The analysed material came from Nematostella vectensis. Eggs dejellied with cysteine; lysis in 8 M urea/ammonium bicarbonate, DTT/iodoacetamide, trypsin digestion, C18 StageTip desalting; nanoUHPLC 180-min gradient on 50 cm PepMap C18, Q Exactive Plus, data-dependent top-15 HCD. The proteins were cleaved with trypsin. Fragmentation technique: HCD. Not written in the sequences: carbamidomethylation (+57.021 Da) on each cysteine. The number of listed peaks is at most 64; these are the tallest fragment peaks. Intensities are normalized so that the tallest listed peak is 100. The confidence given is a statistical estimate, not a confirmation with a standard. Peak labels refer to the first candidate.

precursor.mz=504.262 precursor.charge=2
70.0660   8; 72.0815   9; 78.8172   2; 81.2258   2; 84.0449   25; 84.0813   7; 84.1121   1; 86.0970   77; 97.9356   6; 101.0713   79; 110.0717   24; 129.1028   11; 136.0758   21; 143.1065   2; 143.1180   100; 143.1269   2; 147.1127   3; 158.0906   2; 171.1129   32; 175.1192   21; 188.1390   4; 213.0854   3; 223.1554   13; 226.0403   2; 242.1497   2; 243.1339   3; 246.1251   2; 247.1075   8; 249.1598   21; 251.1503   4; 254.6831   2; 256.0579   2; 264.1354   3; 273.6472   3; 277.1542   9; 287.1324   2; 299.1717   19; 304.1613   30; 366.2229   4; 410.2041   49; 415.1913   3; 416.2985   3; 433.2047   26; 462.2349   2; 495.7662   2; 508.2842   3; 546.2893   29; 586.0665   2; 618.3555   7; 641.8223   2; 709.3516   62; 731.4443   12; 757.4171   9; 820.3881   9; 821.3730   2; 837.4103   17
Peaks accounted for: imm. E-H2O = 84.0449 | imm. L/I = 86.0970 | imm. Q = 101.0713 | imm. Y = 136.0758 | a2 = 143.1180 | y1-NH3 = 158.0906 | b2 = 171.1129 | y1 = 175.1192 | int. LQ = 242.1497 | int. IE = 243.1339 | int. YI-CO = 249.1598 | y4(2+) = 273.6472 | int. YI = 277.1542 | y2-NH3 = 287.1324 | b3 = 299.1717 | y2 = 304.1613 | y6-H2O(2+) = 410.2041 | y3-H2O = 415.1913 | y3 = 433.2047 | b4 = 462.2349 | y4 = 546.2893 | y5 = 709.3516 | y6-NH3 = 820.3881 | y6 = 837.4103
Leading candidate: GLQYIEER [confident, 99%]
Bond coverage: 6 of 7 | Protein match: (S)-3-amino-2-methylpropionate transaminase (NEMVEDRAFT_v1g227385, A7SPT6) | Taxon: Nematostella vectensis